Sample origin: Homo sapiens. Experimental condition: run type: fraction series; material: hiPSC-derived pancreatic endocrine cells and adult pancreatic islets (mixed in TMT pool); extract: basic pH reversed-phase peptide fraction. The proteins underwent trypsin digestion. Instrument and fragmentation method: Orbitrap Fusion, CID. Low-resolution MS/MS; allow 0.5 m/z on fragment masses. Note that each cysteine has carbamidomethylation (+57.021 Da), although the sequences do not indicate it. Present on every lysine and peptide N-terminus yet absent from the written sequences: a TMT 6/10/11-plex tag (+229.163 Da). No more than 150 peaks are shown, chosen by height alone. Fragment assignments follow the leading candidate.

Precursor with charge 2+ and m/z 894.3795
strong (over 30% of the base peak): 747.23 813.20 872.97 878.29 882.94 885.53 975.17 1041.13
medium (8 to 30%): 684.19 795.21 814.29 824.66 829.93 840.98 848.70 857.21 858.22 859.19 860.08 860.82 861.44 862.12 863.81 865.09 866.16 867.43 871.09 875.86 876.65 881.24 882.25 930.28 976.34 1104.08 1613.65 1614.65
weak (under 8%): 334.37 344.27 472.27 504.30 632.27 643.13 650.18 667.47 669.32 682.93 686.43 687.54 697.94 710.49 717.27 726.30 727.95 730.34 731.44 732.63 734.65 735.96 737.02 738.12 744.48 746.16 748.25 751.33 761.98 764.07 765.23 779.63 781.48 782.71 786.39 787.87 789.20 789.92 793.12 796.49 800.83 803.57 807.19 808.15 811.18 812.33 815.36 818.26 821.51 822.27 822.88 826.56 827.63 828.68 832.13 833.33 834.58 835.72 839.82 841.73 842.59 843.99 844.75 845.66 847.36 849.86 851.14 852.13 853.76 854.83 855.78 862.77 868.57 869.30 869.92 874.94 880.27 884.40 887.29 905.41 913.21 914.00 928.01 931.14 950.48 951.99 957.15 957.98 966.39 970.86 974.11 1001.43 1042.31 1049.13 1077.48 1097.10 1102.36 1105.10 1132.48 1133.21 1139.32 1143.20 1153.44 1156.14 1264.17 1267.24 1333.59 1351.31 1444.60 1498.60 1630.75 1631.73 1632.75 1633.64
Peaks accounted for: 684.19 y5+, 813.20 y6+, 1041.13 y8+, 632.27 b3+, 747.23 b4+, 975.17 b6+, 1351.31 b9+, 1498.60 b10+, 1613.65 b11+, 795.21 y6-H2O+, 730.34 b4-NH3+, 885.53 precursor-H2O++, 748.25 b4+ iso1, 814.29 y6+ iso1, 976.34 b6+ iso1, 1042.31 y8+ iso1, 1614.65 b11+ iso1
Putative IDs:
- NCQDIDECSFDR (0.99)
Modified residues: only the fixed ones
Molecular formula: C68[13C]4H111N20[15N]O28S2
Monoisotopic mass: 1786.7453 Da
Mass error: -0.5 ppm
Share of listed intensity explained: 27%
Backbone bonds with an ion: 7 of 11
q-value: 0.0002
From protein: Signal peptide, CUB and EGF-like domain-containing protein 3 (SCUBE3, Q8IX30)
Species: Homo sapiens
Measured neutral mass: 1786.744 Da
Stretches of unproven order: N1-Q3, I5-D6, C8-S9